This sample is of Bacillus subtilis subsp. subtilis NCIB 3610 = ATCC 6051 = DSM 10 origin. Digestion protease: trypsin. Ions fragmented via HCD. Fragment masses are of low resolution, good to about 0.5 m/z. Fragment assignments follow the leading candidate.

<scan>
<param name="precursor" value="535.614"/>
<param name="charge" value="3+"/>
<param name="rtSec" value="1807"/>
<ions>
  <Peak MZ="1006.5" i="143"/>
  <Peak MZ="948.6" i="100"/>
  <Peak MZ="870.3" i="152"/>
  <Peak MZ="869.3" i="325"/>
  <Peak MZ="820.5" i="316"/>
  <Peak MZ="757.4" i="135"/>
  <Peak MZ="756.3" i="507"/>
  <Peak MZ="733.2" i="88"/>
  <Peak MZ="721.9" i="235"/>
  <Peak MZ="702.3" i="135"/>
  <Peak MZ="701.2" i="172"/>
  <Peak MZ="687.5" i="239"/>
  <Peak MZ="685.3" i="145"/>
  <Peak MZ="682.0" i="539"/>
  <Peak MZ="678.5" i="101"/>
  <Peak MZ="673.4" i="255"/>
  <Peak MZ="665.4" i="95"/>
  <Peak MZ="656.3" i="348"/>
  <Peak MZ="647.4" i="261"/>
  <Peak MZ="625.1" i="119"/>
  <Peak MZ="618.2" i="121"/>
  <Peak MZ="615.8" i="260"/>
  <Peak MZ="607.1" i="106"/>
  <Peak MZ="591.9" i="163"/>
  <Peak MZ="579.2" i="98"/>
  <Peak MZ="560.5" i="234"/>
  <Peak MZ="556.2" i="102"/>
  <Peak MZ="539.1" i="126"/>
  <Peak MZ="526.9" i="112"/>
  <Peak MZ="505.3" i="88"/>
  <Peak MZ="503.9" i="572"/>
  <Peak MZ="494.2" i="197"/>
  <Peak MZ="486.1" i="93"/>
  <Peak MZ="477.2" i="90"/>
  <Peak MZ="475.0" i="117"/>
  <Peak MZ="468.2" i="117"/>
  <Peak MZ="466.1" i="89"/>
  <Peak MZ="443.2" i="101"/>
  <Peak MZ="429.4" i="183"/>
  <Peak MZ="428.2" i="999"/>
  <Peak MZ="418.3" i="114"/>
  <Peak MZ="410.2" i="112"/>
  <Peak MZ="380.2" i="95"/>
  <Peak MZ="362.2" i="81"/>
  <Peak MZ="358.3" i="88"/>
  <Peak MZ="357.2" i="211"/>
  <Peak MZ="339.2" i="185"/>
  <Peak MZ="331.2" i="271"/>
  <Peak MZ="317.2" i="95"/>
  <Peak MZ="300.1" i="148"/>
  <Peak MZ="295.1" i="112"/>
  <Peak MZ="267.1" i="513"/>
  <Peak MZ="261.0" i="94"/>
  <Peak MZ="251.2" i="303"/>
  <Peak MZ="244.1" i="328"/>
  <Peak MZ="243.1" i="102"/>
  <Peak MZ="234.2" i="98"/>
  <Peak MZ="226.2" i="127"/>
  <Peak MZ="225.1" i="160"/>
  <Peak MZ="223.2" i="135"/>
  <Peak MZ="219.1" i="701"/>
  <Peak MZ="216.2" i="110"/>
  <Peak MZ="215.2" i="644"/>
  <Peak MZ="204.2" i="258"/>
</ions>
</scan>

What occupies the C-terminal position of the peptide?
Lysine, K.

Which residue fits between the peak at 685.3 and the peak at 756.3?
A difference of 71.0 is observed; it matches alanine (A), residue mass 71.0.

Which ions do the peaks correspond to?
y2 +SK = 234.2; y3 +P = 331.2; y4 +P = 428.2; y5 +Q = 556.2; y6 +E = 685.3; y7 +A = 756.3; y8 +I = 869.3; y9 +H = 1006.5; y9²⁺ = 503.9; y10²⁺ +I = 560.5; y11²⁺ +E = 625.1; y12²⁺ +N = 682.0; b2 +EI = 243.1; b3 +N = 357.2; b4 +E = 486.1; b2-H2O = 225.1; b3-H2O = 339.2; b4-H2O = 468.2; a2 = 215.2; y4 13C = 429.4; y7 13C = 757.4; y8 13C = 870.3

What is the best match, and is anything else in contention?
EINEIHIAEQPPSK
Confidence: 99%
Could also be: -

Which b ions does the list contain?
b2, b3 and b4.

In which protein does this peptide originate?
Uncharacterized protein YusI (yusI, O32175), residues 27 to 40.

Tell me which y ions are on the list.
y2, y3, y4, y5, y6, y7, y8, y9, y10, y11 and y12.

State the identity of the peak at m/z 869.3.
m/z 869.3 is labelled y8, which refers to the last 8 residues (IAEQPPSK), charge 1+.